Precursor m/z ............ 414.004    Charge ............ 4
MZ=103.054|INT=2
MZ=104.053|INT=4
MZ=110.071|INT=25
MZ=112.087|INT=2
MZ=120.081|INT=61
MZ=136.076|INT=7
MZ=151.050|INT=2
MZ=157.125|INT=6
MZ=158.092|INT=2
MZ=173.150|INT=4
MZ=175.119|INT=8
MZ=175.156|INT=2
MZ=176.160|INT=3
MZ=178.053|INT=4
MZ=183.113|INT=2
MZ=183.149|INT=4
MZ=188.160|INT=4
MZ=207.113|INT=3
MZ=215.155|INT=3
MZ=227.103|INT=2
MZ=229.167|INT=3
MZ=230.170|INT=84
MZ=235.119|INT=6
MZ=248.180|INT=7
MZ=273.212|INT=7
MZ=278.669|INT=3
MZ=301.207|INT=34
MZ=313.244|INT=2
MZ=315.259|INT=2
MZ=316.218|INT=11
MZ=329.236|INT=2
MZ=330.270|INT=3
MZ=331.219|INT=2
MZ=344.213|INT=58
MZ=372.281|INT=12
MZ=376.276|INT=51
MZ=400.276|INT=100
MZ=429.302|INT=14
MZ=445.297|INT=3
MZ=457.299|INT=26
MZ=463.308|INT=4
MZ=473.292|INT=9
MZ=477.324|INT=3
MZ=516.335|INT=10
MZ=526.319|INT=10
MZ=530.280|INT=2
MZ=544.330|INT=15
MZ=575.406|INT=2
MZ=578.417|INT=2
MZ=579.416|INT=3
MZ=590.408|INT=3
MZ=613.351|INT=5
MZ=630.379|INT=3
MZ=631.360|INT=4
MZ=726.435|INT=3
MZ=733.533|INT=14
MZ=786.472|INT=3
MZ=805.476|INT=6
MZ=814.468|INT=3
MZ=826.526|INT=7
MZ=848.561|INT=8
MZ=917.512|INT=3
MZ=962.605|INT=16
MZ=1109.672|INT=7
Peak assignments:
376.28 → y1
733.53 → y2
848.56 → y3
962.61 → y4
1109.67 → y5
344.21 → b1
457.30 → b2
544.33 → b3
473.29 → y4-17(2+)
526.32 → b3-18
316.22 → a1
429.30 → a2
516.34 → a3
120.08 → imm(F)
230.17 → whole tag
Proposed peptide: [TMT6plex]-NISFNDK[TMT6plex]K[TMT6plex], very strong, 99%
Neutral mass: 1651.987 Da | Order not fixed by the main ion series: none

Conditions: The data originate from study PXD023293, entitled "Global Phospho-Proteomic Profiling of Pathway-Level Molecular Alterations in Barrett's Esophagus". Origin (species): Homo sapiens. Sample details: material: esophageal biopsy; multiplexed: Barrett's esophagus, paired adjacent normal and non-Barrett's control biopsies. The proteins were cleaved with trypsin. Measured on Q Exactive HF-X. These are deconvoluted peaks, so an ion of higher charge, the precursor included, can appear at its 1+ m/z.